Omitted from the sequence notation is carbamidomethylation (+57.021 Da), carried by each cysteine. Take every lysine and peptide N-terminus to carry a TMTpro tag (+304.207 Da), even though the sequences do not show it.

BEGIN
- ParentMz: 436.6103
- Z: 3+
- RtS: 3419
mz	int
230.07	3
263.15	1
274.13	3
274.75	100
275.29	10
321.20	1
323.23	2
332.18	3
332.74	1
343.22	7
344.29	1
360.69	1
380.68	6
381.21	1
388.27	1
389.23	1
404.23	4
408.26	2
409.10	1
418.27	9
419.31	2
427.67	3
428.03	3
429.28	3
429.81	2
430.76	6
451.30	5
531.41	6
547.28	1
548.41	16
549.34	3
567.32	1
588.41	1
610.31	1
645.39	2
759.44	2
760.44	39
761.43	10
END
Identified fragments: 451.30: y(1) | 548.41: y(2) | 274.75: y(2)²⁺ | 332.18: y(3)²⁺ | 418.27: b(1) | 531.41: b(2) | 760.44: b(5) | 429.28: b(6)²⁺ | 430.76: prec-H2O³⁺ | 419.31: b(1) M+1 | 549.34: y(2) M+1 | 761.43: b(5) M+1
Ranked matches:
* IIGGDPK: high, 99%
Formula: C47[13C]14H104N10[15N]4O16; Intensity explained: 76%; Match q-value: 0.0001; Protein's organism: Homo sapiens; Observed mass: 1306.809 Da; Order not shown by the fragments: none

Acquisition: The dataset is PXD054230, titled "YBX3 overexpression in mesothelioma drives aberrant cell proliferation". Sample origin: Homo sapiens. The sample: material: cultured cells; mixed conditions: mesothelioma patient-derived cell lines 7T, 8T, 13T and healthy primary control cells. Digest: trypsin. Instrument: Orbitrap Fusion Lumos; fragmentation: CID. Fragment masses are of low resolution, good to about 0.5 m/z.